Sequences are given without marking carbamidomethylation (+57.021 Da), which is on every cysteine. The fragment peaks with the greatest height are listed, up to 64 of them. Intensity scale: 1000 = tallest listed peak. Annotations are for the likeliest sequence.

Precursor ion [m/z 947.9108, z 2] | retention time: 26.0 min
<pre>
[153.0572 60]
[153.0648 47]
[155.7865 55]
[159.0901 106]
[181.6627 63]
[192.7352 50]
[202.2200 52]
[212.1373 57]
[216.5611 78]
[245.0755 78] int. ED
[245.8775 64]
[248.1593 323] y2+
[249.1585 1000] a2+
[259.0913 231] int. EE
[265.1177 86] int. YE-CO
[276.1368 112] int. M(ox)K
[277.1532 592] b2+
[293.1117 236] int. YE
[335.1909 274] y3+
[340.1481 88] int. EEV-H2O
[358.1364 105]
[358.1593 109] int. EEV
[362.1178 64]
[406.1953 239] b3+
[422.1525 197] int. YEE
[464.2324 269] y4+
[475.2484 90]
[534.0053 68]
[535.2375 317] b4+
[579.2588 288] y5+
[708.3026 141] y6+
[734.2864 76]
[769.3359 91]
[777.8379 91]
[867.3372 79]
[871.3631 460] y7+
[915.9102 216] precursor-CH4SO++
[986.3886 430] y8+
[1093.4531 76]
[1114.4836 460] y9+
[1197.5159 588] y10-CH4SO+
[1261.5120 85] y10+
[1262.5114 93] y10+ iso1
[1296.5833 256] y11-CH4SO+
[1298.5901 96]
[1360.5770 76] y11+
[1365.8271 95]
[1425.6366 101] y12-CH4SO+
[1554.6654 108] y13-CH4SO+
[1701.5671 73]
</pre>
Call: LYEEVM(ox)KDYEDESTK
Estimated confidence: 0.99
Modified residues: oxidation on M6
Chemical formula: C81H123N17O33S
Calculated mass: 1893.8190 Da
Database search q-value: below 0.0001
From protein: ATP-dependent exoDNAse (Exonuclease V) alpha subunit-helicase superfamily I member-like protein (Fjoh_4515, A5FBA5)
Residues: 376-390
Species: Flavobacterium johnsoniae
Neutral mass: 1893.807 Da
Order not fixed by the main ion series: L1-Y2, T14-K15

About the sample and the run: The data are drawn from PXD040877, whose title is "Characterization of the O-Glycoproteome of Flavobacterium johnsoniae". Sample species: Flavobacterium johnsoniae UW101. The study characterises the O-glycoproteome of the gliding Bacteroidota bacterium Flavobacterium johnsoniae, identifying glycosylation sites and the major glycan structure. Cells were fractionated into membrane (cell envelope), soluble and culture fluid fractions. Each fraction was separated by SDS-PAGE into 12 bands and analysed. Conditions of this sample: strain: UW101; material: soluble fraction; extract: SDS-PAGE gel bands, trypsin digest. The proteins were cleaved with trypsin. Source instrument: Orbitrap Fusion Lumos.